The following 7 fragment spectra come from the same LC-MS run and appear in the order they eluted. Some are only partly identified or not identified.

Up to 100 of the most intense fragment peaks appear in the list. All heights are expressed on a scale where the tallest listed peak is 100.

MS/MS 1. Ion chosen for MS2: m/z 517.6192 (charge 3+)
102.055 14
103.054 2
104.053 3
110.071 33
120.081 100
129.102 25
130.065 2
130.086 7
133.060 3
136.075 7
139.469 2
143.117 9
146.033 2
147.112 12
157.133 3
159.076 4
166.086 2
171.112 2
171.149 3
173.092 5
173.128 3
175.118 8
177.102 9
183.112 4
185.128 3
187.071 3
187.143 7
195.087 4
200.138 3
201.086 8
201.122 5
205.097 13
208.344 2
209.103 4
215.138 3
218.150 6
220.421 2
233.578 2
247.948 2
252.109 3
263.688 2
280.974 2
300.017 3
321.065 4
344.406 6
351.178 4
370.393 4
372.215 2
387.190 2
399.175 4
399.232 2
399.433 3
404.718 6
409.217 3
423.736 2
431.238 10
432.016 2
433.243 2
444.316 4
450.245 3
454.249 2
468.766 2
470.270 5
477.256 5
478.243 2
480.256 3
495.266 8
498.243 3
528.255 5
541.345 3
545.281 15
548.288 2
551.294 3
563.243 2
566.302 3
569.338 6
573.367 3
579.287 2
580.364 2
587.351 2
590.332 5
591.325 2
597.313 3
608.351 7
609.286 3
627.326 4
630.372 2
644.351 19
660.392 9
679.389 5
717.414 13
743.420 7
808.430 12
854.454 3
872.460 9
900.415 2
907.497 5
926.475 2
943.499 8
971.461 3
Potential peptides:
- KAHGTIAEVVNHFK | near certain
Share of listed intensity explained: 66%; Termini: one end was not made by the enzyme; Residues the ladder does not order: K1-A2, H3-T5, H12-F13
Fragment annotation: 147.11 -> y1; 431.24 -> y3; 545.28 -> y4; 644.35 -> y5; 743.42 -> y6; 372.22 -> y6++; 872.46 -> y7; 943.50 -> y8; 200.14 -> b2; 495.27 -> b5; 608.35 -> b6; 679.39 -> b7; 808.43 -> b8; 404.72 -> b8++; 907.50 -> b9; 454.25 -> b9++; 129.10 -> y1-H2O; 130.09 -> y1-NH3; 528.26 -> y4-NH3; 627.33 -> y5-NH3; 854.45 -> y7-H2O; 926.48 -> y8-NH3; 183.11 -> b2-NH3; 477.26 -> b5-H2O; 478.24 -> b5-NH3; 590.33 -> b6-H2O; 591.33 -> b6-NH3; 157.13 -> internal IA-CO; 159.08 -> internal GT; 173.09 -> internal AE-CO; 185.13 -> internal IA; 187.14 -> internal TI-CO; 195.09 -> internal HG; 201.09 -> internal AE; 209.10 -> internal AH; 215.14 -> internal TI; 252.11 -> internal NH; 351.18 -> internal VNH; 399.18 -> internal NHF; 409.22 -> internal HGTI; 450.25 -> internal VVNH; 498.24 -> internal VNHF; 102.06 -> E immonium; 110.07 -> H immonium; 120.08 -> F immonium

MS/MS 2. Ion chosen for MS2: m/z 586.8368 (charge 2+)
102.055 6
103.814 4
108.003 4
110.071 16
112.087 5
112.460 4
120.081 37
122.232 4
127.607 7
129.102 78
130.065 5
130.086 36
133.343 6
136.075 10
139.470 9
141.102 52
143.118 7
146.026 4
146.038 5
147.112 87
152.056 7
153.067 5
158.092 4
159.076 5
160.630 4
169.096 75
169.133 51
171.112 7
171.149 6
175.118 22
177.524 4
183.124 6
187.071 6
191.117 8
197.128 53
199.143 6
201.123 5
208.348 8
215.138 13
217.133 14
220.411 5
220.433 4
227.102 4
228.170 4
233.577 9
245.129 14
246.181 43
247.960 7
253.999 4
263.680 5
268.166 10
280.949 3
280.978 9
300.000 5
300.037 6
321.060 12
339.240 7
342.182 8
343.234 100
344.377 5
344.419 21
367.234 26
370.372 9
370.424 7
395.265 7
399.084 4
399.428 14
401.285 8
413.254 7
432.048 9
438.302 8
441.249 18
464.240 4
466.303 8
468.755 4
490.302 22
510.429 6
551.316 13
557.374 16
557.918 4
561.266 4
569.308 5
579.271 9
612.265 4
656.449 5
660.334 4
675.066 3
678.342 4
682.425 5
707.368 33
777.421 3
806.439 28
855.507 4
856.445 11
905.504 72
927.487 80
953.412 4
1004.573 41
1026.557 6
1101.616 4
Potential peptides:
- APVVVPAGVDVK + a sodium ion in place of a proton (+21.982 Da) (site open) | very likely
Fragment annotation: 147.11 -> y1; 246.18 -> y2; 707.37 -> y7; 806.44 -> y8; 905.50 -> y9; 1004.57 -> y10; 1101.62 -> y11; 551.32 -> y11++; 169.10 -> b2; 268.17 -> b3; 367.23 -> b4; 466.30 -> b5; 927.49 -> b10; 1026.56 -> b11; 129.10 -> y1-H2O; 130.09 -> y1-NH3; 228.17 -> y2-H2O; 464.24 -> y4-H2O; 141.10 -> a2; 339.24 -> a4; 169.13 -> internal PV-CO; 171.15 -> internal VV-CO; 197.13 -> internal PV; 199.14 -> internal VV; 395.27 -> internal PVVV; 561.27 -> internal PAGVD[Cation:Na]V

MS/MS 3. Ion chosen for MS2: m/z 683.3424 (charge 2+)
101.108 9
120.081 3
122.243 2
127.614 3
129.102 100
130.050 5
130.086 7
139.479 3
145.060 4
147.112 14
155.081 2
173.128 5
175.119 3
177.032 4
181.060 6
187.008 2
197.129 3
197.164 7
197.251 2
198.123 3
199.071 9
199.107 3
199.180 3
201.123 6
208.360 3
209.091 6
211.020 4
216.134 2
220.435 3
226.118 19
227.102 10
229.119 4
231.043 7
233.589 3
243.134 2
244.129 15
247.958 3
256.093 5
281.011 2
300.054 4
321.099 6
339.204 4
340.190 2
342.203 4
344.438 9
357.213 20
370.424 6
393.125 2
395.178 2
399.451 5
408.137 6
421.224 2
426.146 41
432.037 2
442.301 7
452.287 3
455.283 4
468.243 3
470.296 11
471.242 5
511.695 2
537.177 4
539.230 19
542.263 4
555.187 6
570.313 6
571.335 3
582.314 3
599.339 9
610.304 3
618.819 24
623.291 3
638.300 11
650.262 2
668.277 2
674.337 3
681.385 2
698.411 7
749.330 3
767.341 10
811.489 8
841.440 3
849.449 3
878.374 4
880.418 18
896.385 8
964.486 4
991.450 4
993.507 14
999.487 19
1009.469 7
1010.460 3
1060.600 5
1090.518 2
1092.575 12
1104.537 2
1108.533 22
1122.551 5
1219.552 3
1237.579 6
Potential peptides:
- KDILEVIC[Glutathione]K | very likely
Share of listed intensity explained: 46%; Residues the ladder does not order: none
Fragment annotation: 147.11 -> y1; 555.19 -> y2; 668.28 -> y3; 767.34 -> y4; 896.39 -> y5; 1009.47 -> y6; 1122.55 -> y7; 1237.58 -> y8; 244.13 -> b2; 357.21 -> b3; 470.30 -> b4; 599.34 -> b5; 698.41 -> b6; 811.49 -> b7; 129.10 -> y1-H2O; 130.09 -> y1-NH3; 537.18 -> y2-H2O; 650.26 -> y3-H2O; 749.33 -> y4-H2O; 878.37 -> y5-H2O; 991.45 -> y6-H2O; 1104.54 -> y7-H2O; 226.12 -> b2-H2O; 227.10 -> b2-NH3; 339.20 -> b3-H2O; 340.19 -> b3-NH3; 452.29 -> b4-H2O; 582.31 -> b5-NH3; 681.39 -> b6-NH3; 101.11 -> a1; 216.13 -> a2; 442.30 -> a4; 674.34 -> prec-H2O++; 342.20 -> internal DIL; 455.28 -> internal ILEV; 471.24 -> internal DILE

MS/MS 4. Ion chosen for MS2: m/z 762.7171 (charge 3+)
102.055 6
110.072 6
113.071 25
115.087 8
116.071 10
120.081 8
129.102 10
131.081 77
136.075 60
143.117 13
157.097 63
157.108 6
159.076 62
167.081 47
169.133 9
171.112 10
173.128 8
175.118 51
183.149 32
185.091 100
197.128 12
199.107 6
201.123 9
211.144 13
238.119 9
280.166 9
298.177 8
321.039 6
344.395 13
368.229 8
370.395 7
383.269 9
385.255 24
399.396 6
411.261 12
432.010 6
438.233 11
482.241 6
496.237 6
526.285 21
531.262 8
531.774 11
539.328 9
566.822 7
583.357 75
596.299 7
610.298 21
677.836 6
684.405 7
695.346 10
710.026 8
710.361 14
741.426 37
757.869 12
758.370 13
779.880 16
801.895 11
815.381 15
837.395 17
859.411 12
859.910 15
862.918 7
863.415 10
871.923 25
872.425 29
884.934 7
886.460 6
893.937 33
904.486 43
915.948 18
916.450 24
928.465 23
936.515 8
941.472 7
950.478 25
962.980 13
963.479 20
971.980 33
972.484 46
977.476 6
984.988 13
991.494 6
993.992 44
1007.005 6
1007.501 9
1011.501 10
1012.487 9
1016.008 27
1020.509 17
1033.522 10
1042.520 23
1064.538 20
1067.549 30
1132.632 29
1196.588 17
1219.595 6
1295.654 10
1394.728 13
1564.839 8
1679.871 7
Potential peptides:
- ASPSLLDGIVVEYYGTPTPLR plus a calcium ion in place of two protons (+37.947 Da), site not determined | very likely
Fragment annotation: 175.12 -> y1; 385.26 -> y3; 583.36 -> y5; 684.41 -> y6; 741.43 -> y7; 904.49 -> y8; 1067.55 -> y9; 1196.59 -> y10; 1295.65 -> y11; 1394.73 -> y12; 1564.84 -> y14; 859.41 -> y15++; 915.95 -> y16++; 972.48 -> y17++; 1016.01 -> y18++; 1064.54 -> y19++; 710.03 -> y19+++; 159.08 -> b2; 991.49 -> b10; 1219.60 -> b12; 157.11 -> y1-H2O; 368.23 -> y3-NH3; 963.48 -> y17-H2O++; 1007.01 -> y18-H2O++; 1007.50 -> y18-NH3++; 238.12 -> b3-H2O; 438.23 -> b5-H2O; 131.08 -> a2; 280.17 -> internal PSL-H2O; 298.18 -> internal PSL; 411.26 -> internal PSLL; 102.06 -> E immonium; 136.08 -> Y immonium; 710.36 -> y19+++ M+1; 859.91 -> y15++ M+1; 916.45 -> y16++ M+1

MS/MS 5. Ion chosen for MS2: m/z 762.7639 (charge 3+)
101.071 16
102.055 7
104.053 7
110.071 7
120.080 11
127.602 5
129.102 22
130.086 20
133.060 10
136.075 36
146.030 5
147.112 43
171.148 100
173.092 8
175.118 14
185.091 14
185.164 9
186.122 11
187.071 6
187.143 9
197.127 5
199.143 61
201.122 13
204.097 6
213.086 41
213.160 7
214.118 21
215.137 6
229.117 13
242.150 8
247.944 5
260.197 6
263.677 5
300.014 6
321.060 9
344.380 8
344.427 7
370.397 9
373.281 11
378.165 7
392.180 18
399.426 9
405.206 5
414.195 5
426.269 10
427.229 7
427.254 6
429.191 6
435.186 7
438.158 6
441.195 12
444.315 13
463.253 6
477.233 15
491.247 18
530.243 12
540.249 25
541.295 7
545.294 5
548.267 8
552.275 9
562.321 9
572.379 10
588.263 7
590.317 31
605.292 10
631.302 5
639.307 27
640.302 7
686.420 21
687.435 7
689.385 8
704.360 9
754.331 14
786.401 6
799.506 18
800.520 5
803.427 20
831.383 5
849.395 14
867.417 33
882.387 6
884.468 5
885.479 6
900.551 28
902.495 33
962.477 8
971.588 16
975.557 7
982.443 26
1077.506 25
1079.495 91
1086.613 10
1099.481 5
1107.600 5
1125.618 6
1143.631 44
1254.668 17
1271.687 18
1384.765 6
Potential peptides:
- VVYDLVNVIQGDATLNQALIK | likely
Fragment annotation: 147.11 -> y1; 260.20 -> y2; 373.28 -> y3; 187.14 -> y3++; 444.32 -> y4; 572.38 -> y5; 686.42 -> y6; 799.51 -> y7; 900.55 -> y8; 971.59 -> y9; 1086.61 -> y10; 1271.69 -> y12; 1384.77 -> y13; 199.14 -> b2; 477.23 -> b4; 590.32 -> b5; 689.39 -> b6; 803.43 -> b7; 902.50 -> b8; 1143.63 -> b10; 129.10 -> y1-H2O; 130.09 -> y1-NH3; 1254.67 -> y12-NH3; 786.40 -> b7-NH3; 885.48 -> b8-NH3; 1125.62 -> b10-H2O; 171.15 -> a2; 562.32 -> a5; 173.09 -> internal AT; 185.16 -> internal LV-CO; 186.12 -> internal VN-CO; 187.07 -> internal DA; 197.13 -> internal TL-H2O; 201.12 -> internal DL-CO; 213.16 -> internal LV; 214.12 -> internal VN; 215.14 -> internal TL; 229.12 -> internal DL; 242.15 -> internal IQ; 378.17 -> internal VYD; 392.18 -> internal YDL; 414.20 -> internal IQGD; 426.27 -> internal LVNV; 427.23 -> internal LNQA; 491.25 -> internal VYDL; 101.07 -> Q immonium; 136.08 -> Y immonium

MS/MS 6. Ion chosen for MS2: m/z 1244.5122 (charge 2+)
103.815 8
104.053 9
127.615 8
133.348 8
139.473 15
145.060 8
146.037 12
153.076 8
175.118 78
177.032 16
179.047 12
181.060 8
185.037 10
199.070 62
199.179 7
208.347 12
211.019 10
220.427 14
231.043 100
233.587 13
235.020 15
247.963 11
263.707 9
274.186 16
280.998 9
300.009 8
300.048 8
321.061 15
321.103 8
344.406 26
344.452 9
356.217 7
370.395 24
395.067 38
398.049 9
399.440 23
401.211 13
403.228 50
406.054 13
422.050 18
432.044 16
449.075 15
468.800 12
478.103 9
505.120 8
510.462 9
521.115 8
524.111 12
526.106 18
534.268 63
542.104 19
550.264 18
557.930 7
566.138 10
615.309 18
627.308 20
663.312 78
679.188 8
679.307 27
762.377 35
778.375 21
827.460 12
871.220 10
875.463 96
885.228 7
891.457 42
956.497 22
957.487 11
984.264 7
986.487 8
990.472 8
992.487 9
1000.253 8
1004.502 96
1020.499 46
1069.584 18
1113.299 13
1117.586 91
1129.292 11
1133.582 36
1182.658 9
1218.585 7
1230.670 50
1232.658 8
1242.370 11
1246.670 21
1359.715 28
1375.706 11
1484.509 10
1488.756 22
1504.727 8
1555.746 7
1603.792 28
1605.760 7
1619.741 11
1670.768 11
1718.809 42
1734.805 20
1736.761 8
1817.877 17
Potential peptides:
- C[Glutathione]DM[Oxidation]VDDEELLELVEMEVR | very likely
Share of listed intensity explained: 40%; Residues the ladder does not order: C1-D2
Fragment annotation: 175.12 -> y1; 274.19 -> y2; 403.23 -> y3; 534.27 -> y4; 663.31 -> y5; 762.38 -> y6; 875.46 -> y7; 1004.50 -> y8; 1117.59 -> y9; 1230.67 -> y10; 1359.72 -> y11; 1488.76 -> y12; 1603.79 -> y13; 1718.81 -> y14; 1817.88 -> y15; 524.11 -> b2; 1484.51 -> b10; 986.49 -> y8-H2O; 356.22 -> internal ELL; 104.05 -> M immonium

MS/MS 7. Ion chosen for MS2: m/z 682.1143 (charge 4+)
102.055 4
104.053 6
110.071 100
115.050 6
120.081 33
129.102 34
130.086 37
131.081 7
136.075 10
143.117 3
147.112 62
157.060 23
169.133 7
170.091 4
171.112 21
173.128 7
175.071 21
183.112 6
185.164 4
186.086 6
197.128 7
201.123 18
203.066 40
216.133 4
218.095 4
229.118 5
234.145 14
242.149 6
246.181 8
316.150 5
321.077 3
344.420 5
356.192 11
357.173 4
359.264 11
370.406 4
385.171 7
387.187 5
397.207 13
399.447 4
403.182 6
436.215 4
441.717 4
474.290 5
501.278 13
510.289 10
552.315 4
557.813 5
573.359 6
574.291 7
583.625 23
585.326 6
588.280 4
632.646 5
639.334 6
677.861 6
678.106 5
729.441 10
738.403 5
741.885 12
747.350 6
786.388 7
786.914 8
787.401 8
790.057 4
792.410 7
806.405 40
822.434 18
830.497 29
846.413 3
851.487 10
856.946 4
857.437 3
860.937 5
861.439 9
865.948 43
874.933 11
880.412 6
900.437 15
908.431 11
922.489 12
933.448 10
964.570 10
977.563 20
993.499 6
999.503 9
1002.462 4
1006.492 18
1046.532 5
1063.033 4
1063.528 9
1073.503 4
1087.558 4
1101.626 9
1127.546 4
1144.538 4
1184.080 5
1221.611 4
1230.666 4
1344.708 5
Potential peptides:
- LGANPVPLQLAIGAEEHFTGVVDLVK + a potassium ion in place of a proton (+37.956 Da) (site open) | very likely
Fragment annotation: 147.11 -> y1; 246.18 -> y2; 359.26 -> y3; 474.29 -> y4; 573.36 -> y5; 729.44 -> y7; 830.50 -> y8; 977.56 -> y9; 557.81 -> y10++; 1087.56 -> y20++; 171.11 -> b2; 242.15 -> b3; 356.19 -> b4; 552.32 -> b6; 874.93 -> b17++; 1184.08 -> b23++; 129.10 -> y1-H2O; 130.09 -> y1-NH3; 436.22 -> b5-NH3; 143.12 -> a2; 677.86 -> prec-NH3++++; 102.06 -> E immonium; 110.07 -> H immonium; 120.08 -> F immonium; 678.11 -> prec-NH3++++ M+1

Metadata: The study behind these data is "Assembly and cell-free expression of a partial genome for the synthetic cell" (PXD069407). The sample: material: cell-free expression reaction (PURE system); time: 16 h at 37 °C; extract: tryptic digest. The protease here was trypsin. Measurements were performed with Q Exactive as the instrument.